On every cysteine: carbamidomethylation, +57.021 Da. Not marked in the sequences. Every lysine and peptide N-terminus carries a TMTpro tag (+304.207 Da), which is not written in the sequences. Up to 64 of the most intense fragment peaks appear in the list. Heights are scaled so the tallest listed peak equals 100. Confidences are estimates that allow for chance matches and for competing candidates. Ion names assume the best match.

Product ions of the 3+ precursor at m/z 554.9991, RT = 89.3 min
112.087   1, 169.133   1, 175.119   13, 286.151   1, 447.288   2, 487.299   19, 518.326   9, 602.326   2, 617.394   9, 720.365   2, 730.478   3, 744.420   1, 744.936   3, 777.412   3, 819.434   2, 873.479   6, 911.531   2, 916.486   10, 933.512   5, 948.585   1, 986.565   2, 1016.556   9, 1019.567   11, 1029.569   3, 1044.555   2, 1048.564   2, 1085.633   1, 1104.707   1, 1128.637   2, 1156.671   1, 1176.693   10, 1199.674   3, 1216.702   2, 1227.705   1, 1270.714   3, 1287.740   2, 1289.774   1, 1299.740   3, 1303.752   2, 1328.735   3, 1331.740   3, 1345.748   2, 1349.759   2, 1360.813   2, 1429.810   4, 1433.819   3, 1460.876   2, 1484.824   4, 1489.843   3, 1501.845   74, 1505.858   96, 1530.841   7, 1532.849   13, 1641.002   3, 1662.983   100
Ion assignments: none made
Likeliest peptide: no reliable match
Neutral mass: 1661.975 Da

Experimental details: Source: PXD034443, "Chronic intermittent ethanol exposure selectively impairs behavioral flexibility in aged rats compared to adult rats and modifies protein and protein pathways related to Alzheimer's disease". This sample is of Rattus norvegicus origin. Enzyme used for proteolysis: trypsin. Source instrument: Q Exactive HF.